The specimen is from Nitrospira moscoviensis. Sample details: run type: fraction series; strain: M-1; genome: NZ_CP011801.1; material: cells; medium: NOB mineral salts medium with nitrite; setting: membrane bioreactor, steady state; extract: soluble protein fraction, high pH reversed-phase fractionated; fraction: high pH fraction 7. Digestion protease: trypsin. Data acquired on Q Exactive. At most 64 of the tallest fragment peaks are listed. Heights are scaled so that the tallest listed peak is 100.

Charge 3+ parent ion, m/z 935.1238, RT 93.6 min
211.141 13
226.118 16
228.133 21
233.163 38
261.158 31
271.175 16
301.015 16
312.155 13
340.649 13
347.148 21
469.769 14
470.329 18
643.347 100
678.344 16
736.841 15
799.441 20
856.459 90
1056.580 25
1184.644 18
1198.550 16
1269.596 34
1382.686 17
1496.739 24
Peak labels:
y6 643.347
y9 856.459
y11 1056.580
internal LGG 228.133
y8 799.441
y12 1184.644
b6 678.344
b13 2+ 736.841
Plausible peptides: {"KYASLDAEM[Oxidation]VANYFQSLGGVPASNVR": "90%"}
Modifications: oxidation on M9
Calculated monoisotopic mass: 2802.3647 Da
Mass error: -5.4 ppm
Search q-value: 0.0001
Protein match: Peptidase C14 caspase domain-containing protein (NITMOv2_3684, A0A0K2GGK9)
Protein positions: 397-422
Neutral mass: 2802.350 Da
Residues whose order the peaks leave open: K1-D6, A7-Y13, S16-L17, G19-V20, P21-R26